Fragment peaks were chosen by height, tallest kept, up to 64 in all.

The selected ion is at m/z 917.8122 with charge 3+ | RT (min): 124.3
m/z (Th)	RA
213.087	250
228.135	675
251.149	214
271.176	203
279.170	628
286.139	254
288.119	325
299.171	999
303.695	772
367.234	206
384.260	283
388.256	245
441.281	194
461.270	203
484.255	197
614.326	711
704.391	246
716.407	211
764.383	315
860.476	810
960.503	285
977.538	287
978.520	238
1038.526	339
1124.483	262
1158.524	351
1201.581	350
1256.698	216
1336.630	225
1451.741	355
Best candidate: HISYLPQQAYVFSGSIMDNLVLGAK
Assignment confidence: fairly confident, 90%
Formula: C126H195N31O36S
Calculated monoisotopic mass: 2750.4102 Da
Matched intensity: 25%
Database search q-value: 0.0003
Taxon: Streptococcus mutans
Observed mass: 2750.415 Da
Peak identities:
m/z 251.149: b2
m/z 388.256: y4
m/z 484.255: b8^2
m/z 614.326: b5
m/z 960.503: y9
m/z 1038.526: b9
m/z 1201.581: b10
m/z 1451.741: y14

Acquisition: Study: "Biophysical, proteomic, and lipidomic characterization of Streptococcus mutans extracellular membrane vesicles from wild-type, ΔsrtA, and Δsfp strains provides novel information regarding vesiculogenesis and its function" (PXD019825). The sample is from Streptococcus mutans serotype C. Sample details: material: cytoplasmic membrane; medium: Terleckyj defined medium; genotype: sfp deletion. Digestion: trypsin. The data come from Q Exactive HF.